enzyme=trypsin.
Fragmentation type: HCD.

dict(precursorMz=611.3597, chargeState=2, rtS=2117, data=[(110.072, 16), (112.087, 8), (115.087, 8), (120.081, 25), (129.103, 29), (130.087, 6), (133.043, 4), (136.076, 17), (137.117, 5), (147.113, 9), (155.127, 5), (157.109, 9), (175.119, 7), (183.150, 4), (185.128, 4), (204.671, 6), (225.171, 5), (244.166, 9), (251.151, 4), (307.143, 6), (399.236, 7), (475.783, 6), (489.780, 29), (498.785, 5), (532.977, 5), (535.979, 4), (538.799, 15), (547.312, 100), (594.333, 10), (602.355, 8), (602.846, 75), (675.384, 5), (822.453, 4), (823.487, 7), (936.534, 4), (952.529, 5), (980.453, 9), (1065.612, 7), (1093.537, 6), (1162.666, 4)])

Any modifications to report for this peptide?
The answer is no.

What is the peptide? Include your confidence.
RLELYFRPK (99%)

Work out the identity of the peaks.
147.113	y1
244.166	y2
823.487	y6
952.529	y7
1065.612	y8
399.236	b3
675.384	b5
822.453	b6
489.780	b7++
129.103	y1-H2O
130.087	y1-NH3
602.355	p-H2O++
602.846	p-NH3++
112.087	R-NH3 immonium
120.081	F immonium
136.076	Y immonium

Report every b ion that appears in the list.
b3, b5, b6 and b7.

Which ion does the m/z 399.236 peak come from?
m/z 399.236: b3, the first 3 residues (RLE), charge 1+.

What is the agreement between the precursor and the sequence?
Error +1.5 ppm vs. calculated m/z 611.3588.

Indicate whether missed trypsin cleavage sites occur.
The missed-cleavage count is 1, with no cut after R1.